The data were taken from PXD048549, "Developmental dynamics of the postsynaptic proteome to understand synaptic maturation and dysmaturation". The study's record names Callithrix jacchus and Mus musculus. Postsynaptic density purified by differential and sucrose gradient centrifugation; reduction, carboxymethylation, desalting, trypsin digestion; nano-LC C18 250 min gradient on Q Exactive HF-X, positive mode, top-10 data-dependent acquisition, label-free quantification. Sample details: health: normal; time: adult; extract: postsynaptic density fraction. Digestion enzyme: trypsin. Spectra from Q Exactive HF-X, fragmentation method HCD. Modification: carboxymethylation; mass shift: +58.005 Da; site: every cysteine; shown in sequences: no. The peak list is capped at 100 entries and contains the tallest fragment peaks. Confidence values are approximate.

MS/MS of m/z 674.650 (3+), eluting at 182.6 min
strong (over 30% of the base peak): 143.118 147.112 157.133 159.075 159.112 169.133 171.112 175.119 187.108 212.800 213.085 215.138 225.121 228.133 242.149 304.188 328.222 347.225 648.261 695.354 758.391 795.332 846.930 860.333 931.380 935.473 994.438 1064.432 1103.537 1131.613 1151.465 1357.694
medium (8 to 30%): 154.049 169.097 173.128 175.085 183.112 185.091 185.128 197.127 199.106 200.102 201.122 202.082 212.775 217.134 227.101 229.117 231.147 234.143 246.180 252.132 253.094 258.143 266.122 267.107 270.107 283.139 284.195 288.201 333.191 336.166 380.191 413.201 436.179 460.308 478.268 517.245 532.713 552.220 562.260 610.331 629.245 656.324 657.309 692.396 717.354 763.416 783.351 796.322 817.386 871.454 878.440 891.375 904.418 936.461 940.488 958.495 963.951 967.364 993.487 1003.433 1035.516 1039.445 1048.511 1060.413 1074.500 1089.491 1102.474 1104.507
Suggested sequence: IQLEHHISPGDFPDCQK
Chance of being right: 0.99
PTMs: only the fixed ones | Explained intensity: 22% | Backbone bonds with an ion: 8 of 16 | Neutral mass: 2020.928 Da | Stretches of unproven order: I1-Q2, L3-H6, P9-D11, P13-D14, C15-Q16
Identified fragments:
y5	648.261
b2	242.149
y1	147.112
y9	1064.432
y6	795.332
b6	758.391
y10	1151.465
b2-NH3	225.121
y3	436.179
internal-PGD	270.107
internal-LEHH	517.245
y2-NH3	258.143
y9^2	532.713
internal-LEH	380.191
b8	958.495
b8-H2O	940.488
y4-H2O^2	267.107